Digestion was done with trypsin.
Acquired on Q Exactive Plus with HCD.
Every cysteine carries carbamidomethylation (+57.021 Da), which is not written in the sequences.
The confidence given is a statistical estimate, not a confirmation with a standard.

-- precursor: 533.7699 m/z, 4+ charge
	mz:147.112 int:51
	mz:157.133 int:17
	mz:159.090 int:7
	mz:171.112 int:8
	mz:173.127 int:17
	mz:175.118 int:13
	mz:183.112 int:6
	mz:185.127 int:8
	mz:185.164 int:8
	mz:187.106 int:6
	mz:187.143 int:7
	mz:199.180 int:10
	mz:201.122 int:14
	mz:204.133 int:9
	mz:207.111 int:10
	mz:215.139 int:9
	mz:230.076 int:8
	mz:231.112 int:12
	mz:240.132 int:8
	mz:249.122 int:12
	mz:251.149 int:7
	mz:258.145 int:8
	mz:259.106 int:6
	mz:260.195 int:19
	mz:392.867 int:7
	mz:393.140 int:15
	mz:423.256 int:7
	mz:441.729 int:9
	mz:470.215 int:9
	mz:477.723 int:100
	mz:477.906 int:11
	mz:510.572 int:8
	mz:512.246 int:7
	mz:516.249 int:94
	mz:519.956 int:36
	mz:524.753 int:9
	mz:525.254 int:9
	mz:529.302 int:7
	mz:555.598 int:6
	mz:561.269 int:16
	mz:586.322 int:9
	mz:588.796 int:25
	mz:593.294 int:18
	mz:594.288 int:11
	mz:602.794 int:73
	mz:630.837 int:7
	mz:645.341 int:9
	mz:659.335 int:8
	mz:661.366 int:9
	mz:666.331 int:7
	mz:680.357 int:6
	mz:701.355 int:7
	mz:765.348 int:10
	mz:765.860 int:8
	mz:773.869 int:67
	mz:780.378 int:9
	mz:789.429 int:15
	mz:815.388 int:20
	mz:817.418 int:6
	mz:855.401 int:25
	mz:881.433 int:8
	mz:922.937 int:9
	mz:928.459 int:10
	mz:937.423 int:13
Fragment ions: 147.11: y1; 260.20: y2; 423.26: y3; 586.32: y4; 815.39: y6; 477.72: b7²⁺; 602.79: b9²⁺; 659.34: b10²⁺; 477.91: b11³⁺; 773.87: b12²⁺; 516.25: b12³⁺; 855.40: b13²⁺; 524.75: y8-NH3²⁺; 525.25: b8-H2O²⁺; 230.08: ND internal; 251.15: IH internal; 393.14: NDY internal
Proposed sequence: RYYAREDIHINDYYIK [very strong, 99%]
Modifications: none; Formula: C98H142N26O28; Explained intensity: 52%; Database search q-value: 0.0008